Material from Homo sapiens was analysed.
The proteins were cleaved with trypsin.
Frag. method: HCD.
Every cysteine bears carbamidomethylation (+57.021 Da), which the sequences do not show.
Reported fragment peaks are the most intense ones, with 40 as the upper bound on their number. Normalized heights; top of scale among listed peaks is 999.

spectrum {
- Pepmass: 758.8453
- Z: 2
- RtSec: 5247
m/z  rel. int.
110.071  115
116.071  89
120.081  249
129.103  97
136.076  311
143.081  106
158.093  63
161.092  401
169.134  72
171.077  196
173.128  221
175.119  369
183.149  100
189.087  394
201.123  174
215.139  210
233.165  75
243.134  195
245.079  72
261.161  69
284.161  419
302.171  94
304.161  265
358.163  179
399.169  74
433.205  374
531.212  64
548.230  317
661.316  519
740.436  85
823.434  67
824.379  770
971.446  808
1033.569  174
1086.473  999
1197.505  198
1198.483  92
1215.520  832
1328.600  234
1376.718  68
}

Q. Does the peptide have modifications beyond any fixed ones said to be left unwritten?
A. Negative.

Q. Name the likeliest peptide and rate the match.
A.
1) TSLEDFYLDEER (prob. 99%)

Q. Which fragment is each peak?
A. y8 = 1086.473, y9 = 1215.520, y7 = 971.446, y6 = 824.379, y5 = 661.316, b3-H2O = 284.161, a2 = 161.092, b2 = 189.087, y3 = 433.205, y1 = 175.119, y4 = 548.230, imm. Y = 136.076, y2 = 304.161, imm. F = 120.081, y10 = 1328.600, int SL-CO = 173.128, int LE-CO = 215.139, y9-H2O = 1197.505, b2-H2O = 171.077, int LE = 243.134, int LED = 358.163, int SL = 201.123, b3 = 302.171, y9-NH3 = 1198.483, int ED = 245.079, y1-NH3 = 158.093

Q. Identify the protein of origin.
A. Pigment epithelium-derived factor (SERPINF1, P36955), residues 226 to 237; it is shared, with other genes numbering 1.

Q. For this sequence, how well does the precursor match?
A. The mass error is +2.1 ppm, as the calculated m/z is 758.8437.